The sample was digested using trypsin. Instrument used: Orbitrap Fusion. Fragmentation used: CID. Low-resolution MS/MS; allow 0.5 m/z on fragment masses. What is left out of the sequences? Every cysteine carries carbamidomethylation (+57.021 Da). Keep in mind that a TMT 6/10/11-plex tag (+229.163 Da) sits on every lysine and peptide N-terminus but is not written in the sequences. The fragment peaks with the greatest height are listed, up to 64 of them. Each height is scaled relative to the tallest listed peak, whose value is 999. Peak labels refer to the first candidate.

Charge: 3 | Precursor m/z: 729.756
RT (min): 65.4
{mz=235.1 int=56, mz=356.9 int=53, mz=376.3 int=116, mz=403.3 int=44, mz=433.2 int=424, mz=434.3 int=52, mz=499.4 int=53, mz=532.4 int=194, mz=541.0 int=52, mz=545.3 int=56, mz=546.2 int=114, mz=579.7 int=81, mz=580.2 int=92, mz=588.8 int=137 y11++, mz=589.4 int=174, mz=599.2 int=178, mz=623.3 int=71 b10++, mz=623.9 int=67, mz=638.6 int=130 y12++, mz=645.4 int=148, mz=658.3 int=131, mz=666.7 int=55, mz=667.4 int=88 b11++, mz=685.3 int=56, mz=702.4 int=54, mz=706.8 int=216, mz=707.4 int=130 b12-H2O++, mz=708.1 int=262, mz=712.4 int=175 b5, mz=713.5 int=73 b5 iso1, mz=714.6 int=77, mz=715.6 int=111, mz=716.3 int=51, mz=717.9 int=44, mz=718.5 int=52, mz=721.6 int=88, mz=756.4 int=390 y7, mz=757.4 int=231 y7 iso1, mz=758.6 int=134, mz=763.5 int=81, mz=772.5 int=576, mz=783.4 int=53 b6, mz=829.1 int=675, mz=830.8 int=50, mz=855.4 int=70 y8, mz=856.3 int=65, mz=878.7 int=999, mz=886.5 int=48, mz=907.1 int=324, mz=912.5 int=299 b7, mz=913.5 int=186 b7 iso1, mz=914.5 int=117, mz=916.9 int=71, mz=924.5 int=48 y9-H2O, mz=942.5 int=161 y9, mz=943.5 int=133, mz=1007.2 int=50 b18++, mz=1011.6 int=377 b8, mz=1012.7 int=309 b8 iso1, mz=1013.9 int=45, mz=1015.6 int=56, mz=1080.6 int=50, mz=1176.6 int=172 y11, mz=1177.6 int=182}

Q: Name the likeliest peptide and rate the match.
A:
  NAALLAEVPHSVPAVTVNR, 0.99

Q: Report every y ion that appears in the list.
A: y7, y8, y9, y11 and y12.

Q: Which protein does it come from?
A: 3-ketoacyl-CoA thiolase (fadA, Q8X8J4), residues 71 to 89.

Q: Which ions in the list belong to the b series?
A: b5, b6, b7, b8, b10, b11 and b18.